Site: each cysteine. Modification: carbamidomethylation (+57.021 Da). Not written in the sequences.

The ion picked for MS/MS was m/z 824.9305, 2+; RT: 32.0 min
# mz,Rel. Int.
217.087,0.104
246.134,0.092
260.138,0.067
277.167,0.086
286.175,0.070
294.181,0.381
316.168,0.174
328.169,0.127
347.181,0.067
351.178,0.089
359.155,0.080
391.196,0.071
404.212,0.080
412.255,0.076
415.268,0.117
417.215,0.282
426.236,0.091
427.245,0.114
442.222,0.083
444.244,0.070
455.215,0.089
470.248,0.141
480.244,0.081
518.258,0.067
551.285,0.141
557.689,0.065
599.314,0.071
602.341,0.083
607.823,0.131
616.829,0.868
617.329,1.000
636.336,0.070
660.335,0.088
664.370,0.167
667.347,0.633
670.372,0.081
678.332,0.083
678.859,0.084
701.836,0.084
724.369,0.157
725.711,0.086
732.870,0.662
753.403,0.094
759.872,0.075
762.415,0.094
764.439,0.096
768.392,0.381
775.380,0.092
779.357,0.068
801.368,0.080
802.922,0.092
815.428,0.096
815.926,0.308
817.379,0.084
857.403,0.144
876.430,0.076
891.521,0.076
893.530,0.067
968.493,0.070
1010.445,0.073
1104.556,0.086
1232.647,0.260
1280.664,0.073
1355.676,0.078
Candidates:
#1 IAMTPEDKVLAADFK, high, 99%
Calculated monoisotopic mass: 1647.8542 Da; Precursor error: -4.7 ppm; Matched intensity: 60%; Cleavages seen: 9 of 14; Precursor neutral mass: 1647.846 Da; Stretches of unproven order: P5-D7, K8-V9, A12-D13, F14-K15
Fragment ions:
y2 294.181
b3 316.168
y3-H2O 391.196
b4 417.215
y4 480.244
y5 551.285
y11-H2O²⁺ 607.823
y11²⁺ 616.829
y11²⁺ 13C 617.329
y6 664.370
y12²⁺ 667.347
y13-NH3²⁺ 724.369
y13²⁺ 732.870
y14-NH3²⁺ 759.872
y14²⁺ 768.392
prec-H2O²⁺ 815.926
y8 891.521
y11 1232.647
b13 1355.676

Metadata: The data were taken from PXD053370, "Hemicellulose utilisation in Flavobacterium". Sample organism: Flavobacterium sp. F52. Sample details: strain: DSM2064 (UW101); material: whole cells; medium: minimal A medium with glucose. Cleaved with trypsin. Instrument used: Orbitrap Fusion.